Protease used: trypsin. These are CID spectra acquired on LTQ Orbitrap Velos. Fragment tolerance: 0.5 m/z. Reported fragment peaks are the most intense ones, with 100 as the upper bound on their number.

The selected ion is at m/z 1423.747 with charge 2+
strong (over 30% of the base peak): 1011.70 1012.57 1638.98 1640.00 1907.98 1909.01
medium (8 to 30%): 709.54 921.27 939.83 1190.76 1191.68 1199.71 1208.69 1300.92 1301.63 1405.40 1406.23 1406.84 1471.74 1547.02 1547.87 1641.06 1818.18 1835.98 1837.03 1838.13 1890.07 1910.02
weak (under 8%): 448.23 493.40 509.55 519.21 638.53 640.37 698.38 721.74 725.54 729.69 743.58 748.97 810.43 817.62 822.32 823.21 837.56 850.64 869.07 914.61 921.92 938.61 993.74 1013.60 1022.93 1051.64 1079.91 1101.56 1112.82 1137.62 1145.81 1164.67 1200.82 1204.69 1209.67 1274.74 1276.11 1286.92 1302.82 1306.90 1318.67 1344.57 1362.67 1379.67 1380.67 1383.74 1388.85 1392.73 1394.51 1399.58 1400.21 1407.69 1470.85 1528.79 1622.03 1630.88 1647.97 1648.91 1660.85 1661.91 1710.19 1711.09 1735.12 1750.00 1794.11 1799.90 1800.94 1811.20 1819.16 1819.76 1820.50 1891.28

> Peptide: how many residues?
Its length is 30 residues.

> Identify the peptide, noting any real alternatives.
VEAPVAAATEPTAPAAVTSTPPAQVAEATK
Estimated confidence: 99%

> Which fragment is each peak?
448.23: y(4); 638.53: b(7); 709.54: b(8); 810.43: b(9); 817.62: y(8); 914.61: y(9); 939.83: b(10); 993.74: y(10)-H2O; 1011.70: y(10); 1012.57: y(10) 13C; 1112.82: y(11); 1137.62: b(12); 1190.76: b(13)-H2O; 1191.68: b(13)-H2O 13C; 1199.71: y(12); 1200.82: y(12) 13C; 1208.69: b(13); 1209.67: b(13) 13C; 1300.92: y(13); 1470.85: y(15); 1471.74: y(15) 13C; 1528.79: b(17)-H2O; 1547.02: b(17); 1547.87: b(17) 13C; 1622.03: y(17)-NH3; 1638.98: y(17); 1640.00: y(17) 13C; 1647.97: b(18); 1648.91: b(18) 13C; 1735.12: b(19); 1794.11: y(19)-NH3; 1811.20: y(19); 1818.18: b(20)-H2O; 1819.16: b(20)-H2O 13C; 1835.98: b(20); 1837.03: b(20) 13C; 1890.07: y(20)-H2O; 1907.98: y(20); 1909.01: y(20) 13C

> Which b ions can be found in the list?
b7, b8, b9, b10, b12, b13, b17, b18, b19 and b20.

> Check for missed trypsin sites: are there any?
No site was missed.

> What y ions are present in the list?
y4, y8, y9, y10, y11, y12, y13, y15, y17, y19 and y20.

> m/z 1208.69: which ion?
The ion observed at m/z 1208.69 is b(13). It represents the first 13 residues (VEAPVAAATEPTA), charge 1+.